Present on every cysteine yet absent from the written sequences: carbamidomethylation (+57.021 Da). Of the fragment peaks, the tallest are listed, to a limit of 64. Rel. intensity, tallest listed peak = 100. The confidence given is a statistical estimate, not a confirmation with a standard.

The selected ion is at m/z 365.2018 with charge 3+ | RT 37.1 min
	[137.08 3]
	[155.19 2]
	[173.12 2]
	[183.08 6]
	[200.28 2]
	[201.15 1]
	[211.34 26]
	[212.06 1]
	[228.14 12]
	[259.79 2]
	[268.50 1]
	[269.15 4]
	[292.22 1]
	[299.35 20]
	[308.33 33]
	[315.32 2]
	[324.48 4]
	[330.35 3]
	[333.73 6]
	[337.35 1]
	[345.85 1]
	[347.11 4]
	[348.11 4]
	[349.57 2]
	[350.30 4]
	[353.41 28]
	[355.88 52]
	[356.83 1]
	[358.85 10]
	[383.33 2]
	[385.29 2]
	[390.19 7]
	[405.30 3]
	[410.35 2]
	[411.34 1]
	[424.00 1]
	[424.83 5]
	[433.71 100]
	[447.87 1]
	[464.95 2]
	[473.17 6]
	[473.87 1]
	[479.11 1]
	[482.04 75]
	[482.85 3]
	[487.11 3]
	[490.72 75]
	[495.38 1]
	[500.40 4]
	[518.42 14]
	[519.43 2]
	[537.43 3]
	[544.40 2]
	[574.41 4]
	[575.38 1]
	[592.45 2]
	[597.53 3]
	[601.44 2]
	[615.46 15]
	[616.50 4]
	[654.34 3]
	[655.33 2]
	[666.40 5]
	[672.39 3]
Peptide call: LNSIEDMK[Label:13C(6)15N(2)]K[Label:13C(6)15N(2)]
How sure: firm
Alternative assignments: none found
Modified residues: a heavy SILAC label on K8 and a heavy SILAC label on K9
Molecular formula: C33[13C]12H80N8[15N]4O16S
Calculated mass: 1092.5820 Da
Intensity explained: 36%
Backbone bonds with an ion: 6 of 8
Protein: pyridoxal kinase (thiD, A0A0H3K777)
Species: Staphylococcus aureus
Precursor neutral mass: 1092.584 Da
Assigned peaks:
	[137.08 3] (?)
	[155.19 2] (?)
	[173.12 2] (?)
	[183.08 6] (?)
	[200.28 2] (?)
	[201.15 1] (?)
	[211.34 26] (?)
	[212.06 1] (?)
	[228.14 12] (b2)
	[259.79 2] (?)
	[268.50 1] (?)
	[269.15 4] (y4^2)
	[292.22 1] (?)
	[299.35 20] (?)
	[308.33 33] (?)
	[315.32 2] (?)
	[324.48 4] (?)
	[330.35 3] (?)
	[333.73 6] (y5^2)
	[337.35 1] (?)
	[345.85 1] (?)
	[347.11 4] (?)
	[348.11 4] (?)
	[349.57 2] (?)
	[350.30 4] (?)
	[353.41 28] (?)
	[355.88 52] (?)
	[356.83 1] (?)
	[358.85 10] (?)
	[383.33 2] (?)
	[385.29 2] (?)
	[390.19 7] (y6^2)
	[405.30 3] (?)
	[410.35 2] (?)
	[411.34 1] (?)
	[424.00 1] (?)
	[424.83 5] (?)
	[433.71 100] (y7^2)
	[447.87 1] (?)
	[464.95 2] (?)
	[473.17 6] (?)
	[473.87 1] (?)
	[479.11 1] (?)
	[482.04 75] (?)
	[482.85 3] (?)
	[487.11 3] (?)
	[490.72 75] (y8^2)
	[495.38 1] (?)
	[500.40 4] (?)
	[518.42 14] (?)
	[519.43 2] (?)
	[537.43 3] (y4)
	[544.40 2] (?)
	[574.41 4] (?)
	[575.38 1] (?)
	[592.45 2] (?)
	[597.53 3] (?)
	[601.44 2] (?)
	[615.46 15] (?)
	[616.50 4] (?)
	[654.34 3] (?)
	[655.33 2] (?)
	[666.40 5] (y5)
	[672.39 3] (b6)

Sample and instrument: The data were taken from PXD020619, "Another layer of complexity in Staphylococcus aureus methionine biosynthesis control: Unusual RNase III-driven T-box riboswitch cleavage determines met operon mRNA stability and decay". The sample derives from Staphylococcus aureus subsp. aureus str. Newman. enzyme=trypsin. For these spectra the fragmentation method was CID. The fragment scans are low resolution (about ±0.5 m/z).